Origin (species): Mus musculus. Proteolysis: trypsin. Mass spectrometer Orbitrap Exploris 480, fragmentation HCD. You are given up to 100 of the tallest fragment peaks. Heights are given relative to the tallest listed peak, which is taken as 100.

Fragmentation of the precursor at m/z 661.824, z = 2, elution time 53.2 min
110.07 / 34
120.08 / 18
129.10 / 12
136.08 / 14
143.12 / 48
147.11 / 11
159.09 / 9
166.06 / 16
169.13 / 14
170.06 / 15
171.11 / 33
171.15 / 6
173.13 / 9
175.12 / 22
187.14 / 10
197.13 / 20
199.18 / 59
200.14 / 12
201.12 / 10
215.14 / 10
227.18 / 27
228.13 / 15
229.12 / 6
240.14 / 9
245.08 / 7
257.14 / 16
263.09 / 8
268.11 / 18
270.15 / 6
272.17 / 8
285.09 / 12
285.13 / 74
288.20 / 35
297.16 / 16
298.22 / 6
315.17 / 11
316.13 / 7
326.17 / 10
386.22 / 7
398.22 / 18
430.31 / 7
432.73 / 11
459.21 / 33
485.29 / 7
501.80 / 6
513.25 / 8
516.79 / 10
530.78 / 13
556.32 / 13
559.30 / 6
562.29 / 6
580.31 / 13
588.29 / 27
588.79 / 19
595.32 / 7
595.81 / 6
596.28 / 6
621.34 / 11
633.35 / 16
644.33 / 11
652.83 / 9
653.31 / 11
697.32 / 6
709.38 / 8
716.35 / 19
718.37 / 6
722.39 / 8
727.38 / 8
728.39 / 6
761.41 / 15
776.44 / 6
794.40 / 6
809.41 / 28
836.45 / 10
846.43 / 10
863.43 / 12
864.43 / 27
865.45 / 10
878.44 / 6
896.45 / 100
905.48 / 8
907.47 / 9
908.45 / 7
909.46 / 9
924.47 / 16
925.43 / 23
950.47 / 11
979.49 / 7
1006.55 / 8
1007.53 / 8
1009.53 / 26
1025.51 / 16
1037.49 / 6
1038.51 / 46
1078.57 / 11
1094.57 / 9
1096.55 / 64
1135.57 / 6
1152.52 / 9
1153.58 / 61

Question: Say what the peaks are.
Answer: y2 (263.09); y4 (459.21); y6 (697.32); y8 (925.43); y9 (1038.51); y10++ (588.29); b2 (285.13); b3 (398.22); b4 (513.25); b6 (727.38); b7 (864.43); b7++ (432.73); b9++ (530.78); y2-H2O (245.08); b6-H2O (709.38); b7-H2O (846.43); a2 (257.14); a7 (836.45); precursor-NH3++ (653.31); int. PVE (326.17); imm(H) (110.07); imm(F) (120.08)

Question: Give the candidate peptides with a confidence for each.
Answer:
* FHLDLTHPVED	99%

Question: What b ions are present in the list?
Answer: b2, b3, b4, b6, b7 and b9.